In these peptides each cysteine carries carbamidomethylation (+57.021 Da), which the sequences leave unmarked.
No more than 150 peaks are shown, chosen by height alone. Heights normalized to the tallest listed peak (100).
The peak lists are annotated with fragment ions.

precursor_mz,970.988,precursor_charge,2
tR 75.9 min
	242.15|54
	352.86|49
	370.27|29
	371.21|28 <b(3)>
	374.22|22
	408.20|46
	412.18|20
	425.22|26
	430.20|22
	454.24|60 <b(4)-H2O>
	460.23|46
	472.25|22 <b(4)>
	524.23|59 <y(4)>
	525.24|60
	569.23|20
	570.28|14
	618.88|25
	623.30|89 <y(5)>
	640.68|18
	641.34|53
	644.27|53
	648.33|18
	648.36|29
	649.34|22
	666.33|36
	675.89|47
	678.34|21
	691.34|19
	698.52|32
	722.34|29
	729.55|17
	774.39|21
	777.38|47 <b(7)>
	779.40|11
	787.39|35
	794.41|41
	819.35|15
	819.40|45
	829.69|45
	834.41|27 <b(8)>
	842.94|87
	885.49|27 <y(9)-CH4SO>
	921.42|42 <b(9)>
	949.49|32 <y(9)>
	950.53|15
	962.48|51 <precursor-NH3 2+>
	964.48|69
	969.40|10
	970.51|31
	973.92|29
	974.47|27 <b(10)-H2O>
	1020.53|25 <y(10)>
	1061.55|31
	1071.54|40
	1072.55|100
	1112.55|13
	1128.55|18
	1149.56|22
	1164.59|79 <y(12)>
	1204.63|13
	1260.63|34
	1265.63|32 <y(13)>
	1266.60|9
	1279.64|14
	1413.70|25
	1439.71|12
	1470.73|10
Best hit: AWITGFTGSAGVAVVTM(+15.99)EK
Assignment confidence: 99%
Other contenders: nothing close
PTMs: oxidation on M17; Elemental formula: C87H137N21O27S; Matched intensity: 29%; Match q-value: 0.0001; Precursor neutral mass: 1939.961 Da

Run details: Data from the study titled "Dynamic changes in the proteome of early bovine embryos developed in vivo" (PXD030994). The origin of the sample is Bos taurus. The study follows proteome changes across preimplantation development of bovine embryos produced in vivo in superovulated, inseminated donor cows. Pools of embryos at successive stages (8-12 cell, morula, compact morula, blastocyst in these runs) were compared by label-free spectral counting, with pairwise comparisons between consecutive stages. Sample details: strain: Holstein (donor dams); material: pooled embryos; setting: developed in vivo; time: blastocyst. Proteins were proteolysed with trypsin. Analysis was carried out on timsTOF Pro.